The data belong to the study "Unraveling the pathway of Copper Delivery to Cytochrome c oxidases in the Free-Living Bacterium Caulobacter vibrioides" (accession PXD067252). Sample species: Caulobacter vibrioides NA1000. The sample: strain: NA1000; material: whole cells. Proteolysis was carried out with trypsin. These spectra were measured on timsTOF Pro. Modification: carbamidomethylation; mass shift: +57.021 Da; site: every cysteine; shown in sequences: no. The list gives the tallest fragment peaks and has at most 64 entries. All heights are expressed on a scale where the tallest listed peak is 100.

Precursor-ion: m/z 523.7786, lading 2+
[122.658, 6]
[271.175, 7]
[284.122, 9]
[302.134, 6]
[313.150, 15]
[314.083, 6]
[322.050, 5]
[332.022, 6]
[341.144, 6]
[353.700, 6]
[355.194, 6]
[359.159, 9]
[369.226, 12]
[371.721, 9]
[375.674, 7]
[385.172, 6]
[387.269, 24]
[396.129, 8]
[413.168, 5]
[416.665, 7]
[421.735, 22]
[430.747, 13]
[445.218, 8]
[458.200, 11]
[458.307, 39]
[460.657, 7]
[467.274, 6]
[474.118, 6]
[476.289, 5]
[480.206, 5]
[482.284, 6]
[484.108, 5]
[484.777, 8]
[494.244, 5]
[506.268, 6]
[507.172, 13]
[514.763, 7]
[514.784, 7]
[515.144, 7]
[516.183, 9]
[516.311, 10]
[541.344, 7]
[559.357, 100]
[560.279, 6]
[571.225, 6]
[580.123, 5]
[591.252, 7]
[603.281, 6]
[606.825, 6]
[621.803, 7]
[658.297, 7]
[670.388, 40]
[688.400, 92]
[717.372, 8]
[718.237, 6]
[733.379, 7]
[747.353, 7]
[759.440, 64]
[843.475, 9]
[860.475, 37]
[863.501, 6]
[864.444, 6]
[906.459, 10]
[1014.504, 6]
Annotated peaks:
- y2-NH3, 271.18
- internal ETA-H2O, 284.12
- internal ETA, 302.13
- b4-H2O, 341.14
- b4, 359.16
- y3, 387.27
- y8-H2O^2+, 421.74
- y8^2+, 430.75
- y4, 458.31
- prec-H2O^2+, 514.76
- y5-H2O, 541.34
- y5, 559.36
- b6-H2O, 571.23
- y6-H2O, 670.39
- y6, 688.40
- y7, 759.44
- y8, 860.48
ID: GETAETAVIR
P(correct): 99%
Elemental formula: C43H75N13O17; Calculated monoisotopic mass: 1045.5404 Da; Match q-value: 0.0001; Protein's organism: Caulobacter vibrioides; Neutral mass: 1045.543 Da; Order not shown by the fragments: G1-E2, V8-R10